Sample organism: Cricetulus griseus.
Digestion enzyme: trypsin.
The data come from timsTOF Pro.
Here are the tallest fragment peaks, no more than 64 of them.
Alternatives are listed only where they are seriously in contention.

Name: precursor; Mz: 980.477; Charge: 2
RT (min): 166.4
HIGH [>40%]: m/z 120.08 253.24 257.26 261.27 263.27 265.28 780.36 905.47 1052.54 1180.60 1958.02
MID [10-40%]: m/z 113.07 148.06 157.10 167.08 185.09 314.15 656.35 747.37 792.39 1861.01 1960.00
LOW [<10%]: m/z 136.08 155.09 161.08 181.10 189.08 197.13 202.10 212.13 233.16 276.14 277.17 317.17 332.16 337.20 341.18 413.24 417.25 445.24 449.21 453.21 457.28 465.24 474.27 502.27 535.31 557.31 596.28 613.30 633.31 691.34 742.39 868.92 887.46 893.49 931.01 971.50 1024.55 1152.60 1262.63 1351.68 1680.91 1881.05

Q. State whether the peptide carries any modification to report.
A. Yes, it bears a TMTpro tag on the N-terminus and carbamidomethylation on C1.

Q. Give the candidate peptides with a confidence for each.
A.
1. [+304.2071]-C[+57.0215]PETLFQPSFIGME (0.99)

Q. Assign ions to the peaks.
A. {"120.08": "imm F", "148.06": "y1+", "332.16": "internal PSF", "445.24": "internal PSFI", "449.21": "y4+", "465.24": "b1+", "502.27": "internal PSFIG", "596.28": "y5+", "633.31": "internal PSFIGM", "691.34": "b3+", "780.36": "y7+", "792.39": "b4+", "887.46": "b5-H2O+", "905.47": "b5+", "1024.55": "a6+", "1052.54": "b6+", "1152.60": "a7+", "1180.60": "b7+"}

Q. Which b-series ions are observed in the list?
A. b1, b3, b4, b5, b6 and b7.

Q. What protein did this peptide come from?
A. Actin, cytoplasmic 1 (H671_8g19562, A0A061HWQ2), residues 752 to 765; the same sequence is also encoded elsewhere (other genes: 10).

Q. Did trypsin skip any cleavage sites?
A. Count: 0.